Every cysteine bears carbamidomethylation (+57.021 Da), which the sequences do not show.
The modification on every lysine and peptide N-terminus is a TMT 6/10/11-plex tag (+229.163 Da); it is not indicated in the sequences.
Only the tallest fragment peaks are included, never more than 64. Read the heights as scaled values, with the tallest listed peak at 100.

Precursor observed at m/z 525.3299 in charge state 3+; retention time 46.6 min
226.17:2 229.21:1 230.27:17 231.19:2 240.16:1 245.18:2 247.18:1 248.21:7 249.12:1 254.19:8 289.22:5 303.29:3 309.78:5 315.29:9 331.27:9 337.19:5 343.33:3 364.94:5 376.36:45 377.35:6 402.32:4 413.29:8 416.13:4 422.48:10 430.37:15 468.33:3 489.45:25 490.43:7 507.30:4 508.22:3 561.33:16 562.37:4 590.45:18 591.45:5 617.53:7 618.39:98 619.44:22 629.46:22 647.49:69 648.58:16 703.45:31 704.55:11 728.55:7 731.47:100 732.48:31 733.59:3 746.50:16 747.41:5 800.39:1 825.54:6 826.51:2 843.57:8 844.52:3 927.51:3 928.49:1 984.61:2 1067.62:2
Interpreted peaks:
376.36 → y1 +K
489.45 → y2 +L
245.18 → y2^2
590.45 → y3 +T
647.49 → y4 +G
746.50 → y5 +V
843.57 → y6 +P
422.48 → y6^2
507.30 → y8^2 +GL
331.27 → b1 +T
430.37 → b2 +V
561.33 → b3 +M
618.39 → b4 +G
731.47 → b5 +L
927.51 → b7 +PV
984.61 → b8 +G
629.46 → y4-18
728.55 → y5-18
825.54 → y6-18
303.29 → a1
402.32 → a2
377.35 → y1 M+1
490.43 → y2 M+1
562.37 → b3 M+1
591.45 → y3 M+1
619.44 → b4 M+1
648.58 → y4 M+1
732.48 → b5 M+1
747.41 → y5 M+1
844.52 → y6 M+1
928.49 → b7 M+1
Best hit: TVMGLPVGTLK (confident)
Molecular formula: C66[13C]8H130N14[15N]2O18S; Explained intensity: 80%; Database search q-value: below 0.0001; Protein: Ectonucleoside triphosphate diphosphohydrolase 2 (Entpd2, O55026); Order not shown by the fragments: none

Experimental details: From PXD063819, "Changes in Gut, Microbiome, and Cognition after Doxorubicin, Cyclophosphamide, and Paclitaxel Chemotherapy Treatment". The origin of the sample is Mus musculus. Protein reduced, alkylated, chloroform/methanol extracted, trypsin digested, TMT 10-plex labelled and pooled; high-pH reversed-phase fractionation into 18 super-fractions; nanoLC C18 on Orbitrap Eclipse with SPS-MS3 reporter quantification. Digest: trypsin. Recorded on Orbitrap Eclipse. Fragments were measured at unit resolution, so match them within 0.5 m/z.